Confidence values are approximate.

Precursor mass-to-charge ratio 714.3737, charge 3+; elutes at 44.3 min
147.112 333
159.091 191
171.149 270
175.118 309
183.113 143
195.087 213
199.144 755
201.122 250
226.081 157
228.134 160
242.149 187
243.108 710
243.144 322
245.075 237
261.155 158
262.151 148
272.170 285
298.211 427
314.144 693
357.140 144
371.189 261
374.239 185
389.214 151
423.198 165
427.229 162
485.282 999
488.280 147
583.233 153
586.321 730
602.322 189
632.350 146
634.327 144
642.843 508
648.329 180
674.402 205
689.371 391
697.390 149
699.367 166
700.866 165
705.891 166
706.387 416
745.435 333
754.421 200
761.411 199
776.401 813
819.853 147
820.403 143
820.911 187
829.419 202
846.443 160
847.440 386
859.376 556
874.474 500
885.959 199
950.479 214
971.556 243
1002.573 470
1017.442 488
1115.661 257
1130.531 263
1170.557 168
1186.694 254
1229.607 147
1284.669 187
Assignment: AGIEIQEGKEDPLLEKESR - secure
Theoretical neutral mass: 2140.1012 Da | Mass error: -0.9 ppm | Share of listed intensity explained: 15% | Cleavages seen: 9 of 18 | Protein: Phosphatidylinositol-3,5-bisphosphate 3-phosphatase MTMR3 (MTMR3, Q13615) | Protein positions: 710-728 | Organism: Homo sapiens | Residues whose order the peaks leave open: A1-I3, Q6-E7, G8-D11, P12-L13, E15-E17
Identified fragments: y1 = 175.118; y2 = 262.151; y5 = 648.329; y6 = 761.411; y8 = 971.556; y12^2 = 700.866; y14^2 = 829.419; y15^2 = 885.959; y16^2 = 950.479; b3 = 242.149; b4 = 371.189; b11 = 1170.557; y14-H2O^2 = 820.403; y14-NH3^2 = 820.911
Apparently also in the isolation window: VVVLGTPAEEDGGGK (2+), giving y1 = 147.112; b2 = 199.144; y3 = 261.155; b3 = 298.211; y9 = 859.376; y11 = 1017.442; y12 = 1130.531

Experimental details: Species: Homo sapiens. Recorded for this sample: strain: HEK293; material: cell lysate; extract: GFP-Trap affinity pull-down. Digest: trypsin. Instrument: Q Exactive HF-X; fragmentation: HCD.